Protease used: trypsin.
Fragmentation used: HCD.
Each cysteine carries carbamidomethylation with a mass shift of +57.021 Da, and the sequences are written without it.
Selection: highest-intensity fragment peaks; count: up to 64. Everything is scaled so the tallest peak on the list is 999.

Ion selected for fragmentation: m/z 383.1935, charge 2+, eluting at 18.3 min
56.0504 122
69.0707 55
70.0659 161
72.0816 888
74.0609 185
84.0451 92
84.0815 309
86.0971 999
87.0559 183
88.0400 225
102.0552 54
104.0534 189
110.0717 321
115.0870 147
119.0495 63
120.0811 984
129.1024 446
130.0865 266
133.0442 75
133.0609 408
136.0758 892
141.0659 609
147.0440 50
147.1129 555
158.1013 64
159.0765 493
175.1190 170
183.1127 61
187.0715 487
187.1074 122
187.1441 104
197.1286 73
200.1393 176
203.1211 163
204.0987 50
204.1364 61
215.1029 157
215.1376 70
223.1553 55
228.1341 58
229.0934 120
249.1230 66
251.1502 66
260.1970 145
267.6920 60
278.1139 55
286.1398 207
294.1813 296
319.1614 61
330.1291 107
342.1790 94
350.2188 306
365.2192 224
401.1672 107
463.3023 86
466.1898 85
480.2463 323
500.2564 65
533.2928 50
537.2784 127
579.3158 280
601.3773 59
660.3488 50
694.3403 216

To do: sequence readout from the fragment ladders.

The neutral mass calculated from the precursor m/z 383.1935 and charge 2+ is 764.372 Da.

The y ions, taken from the C-terminus, build up from water plus a proton (19.018):
y1 147.1129: +128.0951 = K
y2 294.1813: +147.0684 = F
y3 365.2192: +71.0379 = A
y4 480.2463: +115.0271 = D
y5 579.3158: +99.0695 = V
y6 694.3403: +115.0245 = D
From the final y ion to the whole peptide (MH+): 71.04 = A

b series, reading in from the N-terminus, initial value a proton (1.007):
b? 187.0715: +186.0642 = a gap that may be W, or A + D, or E + G (this step gives no order)
b? 286.1398: +99.0683 = V
b? 401.1672: +115.0274 = D
Step from the last b ion to MH+ less water: 346.20 = residues not identified by this step

Record: peptide ADVDAFK, matched; mass 764.370 Da, calculated.

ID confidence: 0.99
Interpreted peaks:
72.0816  immonium V
84.0815  immonium K-NH3
88.0400  immonium D
120.0811  immonium F
129.1024  y1-H2O
130.0865  y1-NH3
147.1129  y1
159.0765  a2
187.0715  b2
286.1398  b3
294.1813  y2
330.1291  int DVD
365.2192  y3
401.1672  b4
480.2463  y4
579.3158  y5
694.3403  y6